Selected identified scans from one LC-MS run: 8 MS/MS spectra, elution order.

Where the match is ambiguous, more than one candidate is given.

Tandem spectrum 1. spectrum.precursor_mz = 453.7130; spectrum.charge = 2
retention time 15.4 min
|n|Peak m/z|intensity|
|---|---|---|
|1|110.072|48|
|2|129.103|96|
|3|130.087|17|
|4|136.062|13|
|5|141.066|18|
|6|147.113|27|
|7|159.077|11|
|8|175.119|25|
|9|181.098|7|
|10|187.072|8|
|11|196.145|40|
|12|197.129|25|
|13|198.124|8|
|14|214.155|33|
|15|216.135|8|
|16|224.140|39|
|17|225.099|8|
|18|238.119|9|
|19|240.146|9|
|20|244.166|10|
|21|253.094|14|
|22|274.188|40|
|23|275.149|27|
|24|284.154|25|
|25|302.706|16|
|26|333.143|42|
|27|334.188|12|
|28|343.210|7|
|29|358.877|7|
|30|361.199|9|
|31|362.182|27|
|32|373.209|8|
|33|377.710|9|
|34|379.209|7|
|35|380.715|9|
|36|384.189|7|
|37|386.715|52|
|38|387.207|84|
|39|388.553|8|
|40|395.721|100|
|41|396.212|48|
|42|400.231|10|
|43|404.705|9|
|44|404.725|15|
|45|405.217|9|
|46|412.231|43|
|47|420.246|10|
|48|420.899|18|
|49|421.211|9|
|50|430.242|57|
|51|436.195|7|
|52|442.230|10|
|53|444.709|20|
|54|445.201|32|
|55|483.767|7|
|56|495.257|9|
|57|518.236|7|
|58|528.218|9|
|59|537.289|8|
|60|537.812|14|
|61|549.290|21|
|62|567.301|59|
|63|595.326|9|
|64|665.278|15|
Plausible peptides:
#1 QLHSS[Phospho]VR: good
#2 QLHS[Phospho]SVR: speculative
The fragments leave the site open.
Mods: phosphorylation on S5; Chemical formula: C34H60N13O14P; Monoisotopic mass: 905.4120 Da; Bonds covered: 4 of 6; Order taken from the database: Q1-L2, S4-S5
Assigned peaks (best match):
ion	m/z
immonium H	110.072
y1+	175.119
a2+	214.155
b2-H2O+	224.140
y2+	274.188
y5-H3PO4++	284.154
y5++	333.143
y3-H3PO4+	343.210
b3-H2O+	361.199
b3-NH3+	362.182
b3+	379.209
precursor-H3PO4++	404.725
y4-H3PO4+	430.242
precursor-H2O++	444.709
precursor-NH3++	445.201
y4+	528.218
y5-H3PO4+	567.301
y5+	665.278

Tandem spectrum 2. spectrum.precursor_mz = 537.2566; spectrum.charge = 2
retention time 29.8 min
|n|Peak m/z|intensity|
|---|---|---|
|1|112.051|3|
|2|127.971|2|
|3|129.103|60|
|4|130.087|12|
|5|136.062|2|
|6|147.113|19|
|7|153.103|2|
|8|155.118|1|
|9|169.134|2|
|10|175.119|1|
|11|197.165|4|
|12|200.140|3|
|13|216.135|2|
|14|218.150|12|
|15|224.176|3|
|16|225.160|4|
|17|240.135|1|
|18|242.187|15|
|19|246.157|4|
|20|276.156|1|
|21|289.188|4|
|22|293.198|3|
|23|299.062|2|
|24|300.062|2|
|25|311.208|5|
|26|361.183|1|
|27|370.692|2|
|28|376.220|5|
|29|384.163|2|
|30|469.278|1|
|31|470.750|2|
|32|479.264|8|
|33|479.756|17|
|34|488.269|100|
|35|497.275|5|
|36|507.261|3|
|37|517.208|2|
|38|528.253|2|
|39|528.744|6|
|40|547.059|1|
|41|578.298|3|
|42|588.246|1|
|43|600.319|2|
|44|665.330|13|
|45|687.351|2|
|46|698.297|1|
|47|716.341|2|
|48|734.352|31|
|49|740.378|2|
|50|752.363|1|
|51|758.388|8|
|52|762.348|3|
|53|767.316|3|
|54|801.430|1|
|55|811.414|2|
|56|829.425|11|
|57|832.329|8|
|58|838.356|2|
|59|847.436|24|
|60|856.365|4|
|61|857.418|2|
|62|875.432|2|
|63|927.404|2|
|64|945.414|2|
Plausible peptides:
#1 KLS[Phospho]SAMSAAK: firm
Mods: phosphorylation on S3; Chemical formula: C41H77N12O17PS; Monoisotopic mass: 1072.4988 Da; Bonds covered: 9 of 9; Order taken from the database: none
Assigned peaks:
ion	m/z
y1-H2O+	129.103
y1-NH3+	130.087
y1+	147.113
y2-H2O+	200.140
y2+	218.150
b2-H2O+	224.176
b2-NH3+	225.160
b2+	242.187
y3+	289.188
b3-H3PO4+	311.208
y4+	376.220
b7-H2O++	384.163
b5-H3PO4+	469.278
precursor-H3PO4++	488.269
y5+	507.261
precursor-H2O++	528.253
precursor-NH3++	528.744
y6+	578.298
b6-H3PO4+	600.319
y7+	665.330
b7-H3PO4+	687.351
b6+	698.297
y8-H3PO4+	734.352
b8-H3PO4+	758.388
b7-H2O+	767.316
b9-H3PO4+	829.425
y8+	832.329
b8-H2O+	838.356
y9-H3PO4+	847.436
b8+	856.365
b9+	927.404
y9+	945.414

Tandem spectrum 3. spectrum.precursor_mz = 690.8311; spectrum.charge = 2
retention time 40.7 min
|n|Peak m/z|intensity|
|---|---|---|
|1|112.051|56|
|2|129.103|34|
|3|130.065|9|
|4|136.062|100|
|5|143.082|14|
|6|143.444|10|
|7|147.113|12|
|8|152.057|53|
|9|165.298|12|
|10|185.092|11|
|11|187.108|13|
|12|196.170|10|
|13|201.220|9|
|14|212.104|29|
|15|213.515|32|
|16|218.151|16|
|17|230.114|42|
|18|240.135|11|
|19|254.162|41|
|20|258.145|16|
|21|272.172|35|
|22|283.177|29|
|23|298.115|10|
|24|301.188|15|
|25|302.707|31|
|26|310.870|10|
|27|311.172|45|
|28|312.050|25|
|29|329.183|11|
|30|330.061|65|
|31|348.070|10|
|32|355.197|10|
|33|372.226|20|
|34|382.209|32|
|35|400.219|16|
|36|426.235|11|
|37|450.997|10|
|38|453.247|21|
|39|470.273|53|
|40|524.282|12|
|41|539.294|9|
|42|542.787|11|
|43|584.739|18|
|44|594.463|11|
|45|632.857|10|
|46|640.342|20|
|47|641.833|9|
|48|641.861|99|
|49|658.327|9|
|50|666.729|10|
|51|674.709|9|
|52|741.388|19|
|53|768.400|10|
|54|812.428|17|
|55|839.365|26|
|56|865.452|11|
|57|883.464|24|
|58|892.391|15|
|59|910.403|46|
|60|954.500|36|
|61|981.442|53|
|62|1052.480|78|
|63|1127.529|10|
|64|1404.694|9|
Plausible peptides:
#1 AASVAAATTS[Phospho]PTPR: good
Mods: phosphorylation on S10; Chemical formula: C54H94N17O23P; Monoisotopic mass: 1379.6446 Da; Bonds covered: 8 of 13; Order taken from the database: T8-S10, P11-T12, P13-R14
Assigned peaks:
ion	m/z
b2+	143.082
int. SV	187.108
b3-H2O+	212.104
b3+	230.114
int. ASV-H2O	240.135
y2-H2O+	254.162
int. ASV	258.145
y2+	272.172
a4+	301.188
b4-H2O+	311.172
b4+	329.183
a5+	372.226
b5-H2O+	382.209
b5+	400.219
b6-H2O+	453.247
y4+	470.273
b7-H2O+	524.282
y5-H3PO4+	539.294
y6-H3PO4+	640.342
y7-H3PO4+	741.388
y8-H3PO4+	812.428
y7+	839.365
y9-H3PO4+	883.464
y8-H2O+	892.391
y8+	910.403
y10-H3PO4+	954.500
y9+	981.442
y10+	1052.480

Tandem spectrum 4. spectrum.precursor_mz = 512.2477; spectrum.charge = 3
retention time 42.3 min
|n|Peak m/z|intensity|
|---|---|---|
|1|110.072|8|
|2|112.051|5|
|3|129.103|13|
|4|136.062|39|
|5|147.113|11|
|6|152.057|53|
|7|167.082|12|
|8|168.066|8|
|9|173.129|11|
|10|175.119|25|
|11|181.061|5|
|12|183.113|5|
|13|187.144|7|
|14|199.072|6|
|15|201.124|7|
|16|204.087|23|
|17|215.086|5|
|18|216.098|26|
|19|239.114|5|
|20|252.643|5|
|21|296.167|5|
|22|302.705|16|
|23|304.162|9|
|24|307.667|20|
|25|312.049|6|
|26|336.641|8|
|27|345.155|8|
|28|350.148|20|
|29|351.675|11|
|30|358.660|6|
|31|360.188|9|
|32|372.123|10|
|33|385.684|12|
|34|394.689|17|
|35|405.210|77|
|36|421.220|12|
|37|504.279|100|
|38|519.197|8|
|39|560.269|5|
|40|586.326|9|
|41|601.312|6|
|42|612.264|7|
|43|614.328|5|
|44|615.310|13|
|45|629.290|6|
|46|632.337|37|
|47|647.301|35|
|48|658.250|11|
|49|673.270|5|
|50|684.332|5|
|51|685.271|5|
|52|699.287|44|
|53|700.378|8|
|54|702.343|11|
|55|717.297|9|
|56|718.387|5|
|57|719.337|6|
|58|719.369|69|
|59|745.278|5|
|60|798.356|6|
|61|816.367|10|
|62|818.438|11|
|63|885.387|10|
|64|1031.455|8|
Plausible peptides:
#1 ITHS[Phospho]PTVSQVTER: good
#2 IT[Phospho]HSPTVSQVTER: speculative
The fragments leave the site open.
Mods: phosphorylation on S4; Chemical formula: C61H104N19O25P; Monoisotopic mass: 1533.7188 Da; Bonds covered: 8 of 12; Order taken from the database: I1-S4, P5-T6
Assigned peaks (best match):
ion	m/z
immonium H	110.072
int. TV-CO	173.129
y1+	175.119
int. TV-H2O	183.113
a2+	187.144
int. TV	201.124
int. SQ	216.098
int. TH	239.114
y4++	252.643
y2+	304.162
y5-H2O++	307.667
b6-H2O++	350.148
y6-NH3++	351.675
y6++	360.188
y3+	405.210
b4-H3PO4+	421.220
y4+	504.279
b4+	519.197
y5-H2O+	614.328
y5-NH3+	615.310
y5+	632.337
b6-H2O+	699.287
y6-NH3+	702.343
b6+	717.297
b7-H3PO4+	718.387
y6+	719.369
b7-H2O+	798.356
b7+	816.367
y7+	818.438
b8-H2O+	885.387
b9+	1031.455

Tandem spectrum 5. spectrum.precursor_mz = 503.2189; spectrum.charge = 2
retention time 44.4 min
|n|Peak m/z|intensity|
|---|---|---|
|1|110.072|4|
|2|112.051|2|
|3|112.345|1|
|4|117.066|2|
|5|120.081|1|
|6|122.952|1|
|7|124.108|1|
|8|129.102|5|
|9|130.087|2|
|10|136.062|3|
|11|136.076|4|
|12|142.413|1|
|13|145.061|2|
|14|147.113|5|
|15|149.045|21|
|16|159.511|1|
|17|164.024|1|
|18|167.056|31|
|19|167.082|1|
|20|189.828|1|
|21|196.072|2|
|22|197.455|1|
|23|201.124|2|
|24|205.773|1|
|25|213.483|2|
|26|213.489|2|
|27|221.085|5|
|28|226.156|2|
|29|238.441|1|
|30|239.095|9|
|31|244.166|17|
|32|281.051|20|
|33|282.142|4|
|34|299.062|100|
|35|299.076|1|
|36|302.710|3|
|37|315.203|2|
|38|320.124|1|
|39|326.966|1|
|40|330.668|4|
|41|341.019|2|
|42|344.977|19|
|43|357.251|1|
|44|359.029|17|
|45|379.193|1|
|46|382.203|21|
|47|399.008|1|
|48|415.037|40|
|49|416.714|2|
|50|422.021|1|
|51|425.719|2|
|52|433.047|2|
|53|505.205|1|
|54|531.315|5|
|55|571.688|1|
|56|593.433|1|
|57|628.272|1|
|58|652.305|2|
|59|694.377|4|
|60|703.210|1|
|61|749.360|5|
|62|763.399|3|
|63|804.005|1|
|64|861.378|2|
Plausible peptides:
#1 GSS[Phospho]YSSIPK: firm
Mods: phosphorylation on S3; Chemical formula: C40H65N10O18P; Monoisotopic mass: 1004.4216 Da; Bonds covered: 6 of 8; Order taken from the database: G1-S2
Assigned peaks:
ion	m/z
a2+	117.066
y1-H2O+	129.102
y1-NH3+	130.087
immonium Y	136.076
b2+	145.061
y1+	147.113
y2-H2O+	226.156
y2+	244.166
y3+	357.251
y7-H3PO4++	382.203
y8-H3PO4++	425.719
y5+	531.315
y6+	694.377
y7-H3PO4+	763.399
y7+	861.378

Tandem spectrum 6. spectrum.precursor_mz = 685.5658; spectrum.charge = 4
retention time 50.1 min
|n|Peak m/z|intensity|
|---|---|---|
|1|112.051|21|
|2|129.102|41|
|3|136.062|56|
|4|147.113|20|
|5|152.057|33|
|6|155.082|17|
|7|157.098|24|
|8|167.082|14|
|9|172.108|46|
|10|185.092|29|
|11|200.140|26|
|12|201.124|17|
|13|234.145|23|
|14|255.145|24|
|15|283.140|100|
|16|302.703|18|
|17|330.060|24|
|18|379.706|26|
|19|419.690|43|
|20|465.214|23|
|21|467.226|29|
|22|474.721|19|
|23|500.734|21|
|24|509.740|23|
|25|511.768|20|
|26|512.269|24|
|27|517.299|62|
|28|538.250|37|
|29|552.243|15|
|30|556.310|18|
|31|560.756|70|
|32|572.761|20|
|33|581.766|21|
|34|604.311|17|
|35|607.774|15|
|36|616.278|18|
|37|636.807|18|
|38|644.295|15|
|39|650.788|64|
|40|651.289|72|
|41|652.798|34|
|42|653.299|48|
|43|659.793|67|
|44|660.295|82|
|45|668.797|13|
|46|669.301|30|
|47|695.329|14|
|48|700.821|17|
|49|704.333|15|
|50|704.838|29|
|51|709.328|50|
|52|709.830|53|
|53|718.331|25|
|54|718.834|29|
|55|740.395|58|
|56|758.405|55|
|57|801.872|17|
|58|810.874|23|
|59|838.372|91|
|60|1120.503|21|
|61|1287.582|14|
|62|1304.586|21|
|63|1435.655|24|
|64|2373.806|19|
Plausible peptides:
#1 GSHVHSGPTSAGSSSVPSPGQPGS[Phospho]PSVSK: good
Mods: phosphorylation on S24; Chemical formula: C110H176N35O45P; Monoisotopic mass: 2738.2297 Da; Bonds covered: 10 of 28; Order taken from the database: G1-A11, P17-S18, P19-Q21, P22-S24, P25-V27
Assigned peaks:
ion	m/z
y1-H2O+	129.102
y1+	147.113
int. GP	155.082
int. PS-CO	157.098
int. PS-H2O	167.082
int. PS	185.092
y2+	234.145
int. PGQ	283.140
y8++	419.690
b10-H2O++	465.214
int. PSPGQ	467.226
b11-H2O++	500.734
b11++	509.740
y11-H3PO4++	511.768
y11-H3PO4++ isotope	512.269
y5+	517.299
b12++	538.250
y11-NH3++	552.243
y11++	560.756
b13-H2O++	572.761
b13++	581.766
b14-H2O++	616.278
b7-H2O+	644.295
y13++	652.798
y13++ isotope	653.299
b15-H2O++	659.793
b15-H2O++ isotope	660.295
b15++	668.797
b16-H2O++	709.328
b16-H2O++ isotope	709.830
b16++	718.331
b16++ isotope	718.834
y8-H3PO4+	740.395
y8+	838.372
y11+	1120.503
y13+	1304.586
b16+	1435.655

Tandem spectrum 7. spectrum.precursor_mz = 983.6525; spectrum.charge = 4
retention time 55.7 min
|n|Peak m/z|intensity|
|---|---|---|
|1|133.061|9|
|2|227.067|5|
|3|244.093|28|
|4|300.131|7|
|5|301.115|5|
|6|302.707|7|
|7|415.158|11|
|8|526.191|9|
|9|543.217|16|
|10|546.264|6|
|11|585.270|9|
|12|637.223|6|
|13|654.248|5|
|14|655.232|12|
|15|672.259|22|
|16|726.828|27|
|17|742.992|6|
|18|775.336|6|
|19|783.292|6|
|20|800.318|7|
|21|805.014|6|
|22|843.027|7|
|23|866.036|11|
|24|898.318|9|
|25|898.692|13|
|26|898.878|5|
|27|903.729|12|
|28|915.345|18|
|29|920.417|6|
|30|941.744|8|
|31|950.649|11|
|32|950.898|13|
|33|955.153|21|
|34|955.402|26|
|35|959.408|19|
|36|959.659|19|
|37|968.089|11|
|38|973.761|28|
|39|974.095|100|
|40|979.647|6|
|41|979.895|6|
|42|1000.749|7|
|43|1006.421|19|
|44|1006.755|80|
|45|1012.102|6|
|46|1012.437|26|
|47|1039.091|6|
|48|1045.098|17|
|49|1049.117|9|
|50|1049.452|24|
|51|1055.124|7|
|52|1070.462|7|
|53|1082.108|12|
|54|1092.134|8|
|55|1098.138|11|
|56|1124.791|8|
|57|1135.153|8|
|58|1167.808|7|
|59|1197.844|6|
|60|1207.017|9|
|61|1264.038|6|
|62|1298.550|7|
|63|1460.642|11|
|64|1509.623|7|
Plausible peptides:
#1 DQGNQEQDPNIS[Phospho]NGEEEEEKEPGEVGTHNDNQER: good
Mods: phosphorylation on S12; Chemical formula: C151H232N49O73P; Monoisotopic mass: 3930.5686 Da; Bonds covered: 12 of 33; Order taken from the database: D1-Q2, P9-E21, P22-E24, G26-H28, N29-D30, N31-R34
Assigned peaks:
ion	m/z
b2-NH3+	227.067
b2+	244.093
int. QGN	300.131
b3+	301.115
b4+	415.158
b5-NH3+	526.191
b5+	543.217
y4+	546.264
y10++	585.270
b6-H2O+	654.248
b6-NH3+	655.232
b6+	672.259
y13++	726.828
y6+	775.336
b7-NH3+	783.292
b7+	800.318
b8-NH3+	898.318
b8+	915.345
y26+++	1006.421
y9+	1070.462

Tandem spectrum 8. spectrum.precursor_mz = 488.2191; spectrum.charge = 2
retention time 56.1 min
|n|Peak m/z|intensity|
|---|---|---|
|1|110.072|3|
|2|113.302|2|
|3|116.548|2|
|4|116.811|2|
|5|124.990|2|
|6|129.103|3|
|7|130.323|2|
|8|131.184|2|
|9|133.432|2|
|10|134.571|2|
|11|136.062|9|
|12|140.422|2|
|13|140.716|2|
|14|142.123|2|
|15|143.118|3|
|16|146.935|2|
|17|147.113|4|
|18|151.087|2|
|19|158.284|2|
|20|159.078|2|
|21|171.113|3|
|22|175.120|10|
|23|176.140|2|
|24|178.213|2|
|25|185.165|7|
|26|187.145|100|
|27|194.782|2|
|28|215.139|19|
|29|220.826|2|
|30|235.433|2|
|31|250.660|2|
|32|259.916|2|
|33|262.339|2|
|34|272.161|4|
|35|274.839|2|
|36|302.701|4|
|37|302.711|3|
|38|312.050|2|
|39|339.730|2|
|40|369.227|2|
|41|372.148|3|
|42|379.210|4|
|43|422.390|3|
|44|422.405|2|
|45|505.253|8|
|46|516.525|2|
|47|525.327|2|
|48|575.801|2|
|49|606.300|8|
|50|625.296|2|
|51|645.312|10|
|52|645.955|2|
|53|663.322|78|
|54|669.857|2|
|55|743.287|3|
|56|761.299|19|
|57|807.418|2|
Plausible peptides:
#1 TLGTGS[Phospho]FGR: good
#2 TLGT[Phospho]GSFGR: speculative
The fragments leave the site open.
Mods: phosphorylation on S6; Chemical formula: C38H63N12O16P; Monoisotopic mass: 974.4223 Da; Bonds covered: 4 of 8; Order taken from the database: T1-L2, T4-S6, F7-G8
Assigned peaks (best match):
ion	m/z
int. LG-CO	143.118
int. GT	159.078
int. LG	171.113
y1+	175.120
a2+	187.145
b2+	215.139
b3+	272.161
y7-H2O++	372.148
y3+	379.210
y5-H3PO4+	505.253
y6-H3PO4+	606.300
y7-H3PO4+	663.322
y7-H2O+	743.287
y7+	761.299

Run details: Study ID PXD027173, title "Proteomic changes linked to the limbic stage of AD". This one is from Homo sapiens. Experimental condition: material: brain tissue, hippocampal formation; clinical group: Alzheimer's disease (Braak stage III-IV); extract: Fe(III)-IMAC phosphopeptide enrichment. Enzyme used for proteolysis: trypsin. Spectra from Q Exactive HF, fragmentation method HCD.